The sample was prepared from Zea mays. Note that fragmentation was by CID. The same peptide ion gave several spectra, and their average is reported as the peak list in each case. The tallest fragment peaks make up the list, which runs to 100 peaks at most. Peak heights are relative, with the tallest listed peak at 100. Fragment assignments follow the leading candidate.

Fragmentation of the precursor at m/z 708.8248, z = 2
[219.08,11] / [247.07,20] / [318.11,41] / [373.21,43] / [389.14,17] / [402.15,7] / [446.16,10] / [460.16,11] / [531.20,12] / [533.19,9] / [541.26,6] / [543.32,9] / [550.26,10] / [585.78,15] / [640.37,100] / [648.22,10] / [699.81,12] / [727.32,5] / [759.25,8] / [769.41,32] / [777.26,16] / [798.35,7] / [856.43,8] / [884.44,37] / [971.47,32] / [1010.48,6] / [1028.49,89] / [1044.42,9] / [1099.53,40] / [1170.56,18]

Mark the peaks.
219.08 [a2] | 247.07 [b2] | 318.11 [b3] | 373.21 [y3] | 389.14 [b4] | 446.16 [b5] | 533.19 [b6] | 541.26 [y11-H2O(2+)] | 543.32 [y5] | 550.26 [y11(2+)] | 585.78 [y12(2+)] | 640.37 [y6] | 648.22 [b7] | 699.81 [p-H2O(2+)] | 759.25 [b8-H2O] | 769.41 [y7] | 777.26 [b8] | 884.44 [y8] | 971.47 [y9] | 1010.48 [y10-H2O] | 1028.49 [y10] | 1044.42 [b11] | 1099.53 [y11] | 1170.56 [y12]

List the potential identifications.
DMAAGSDEPGLPTR (confidence 0.99)

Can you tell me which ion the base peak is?
For m/z 640.37, the assignment is y6: the last 6 residues (PGLPTR), charge 1+.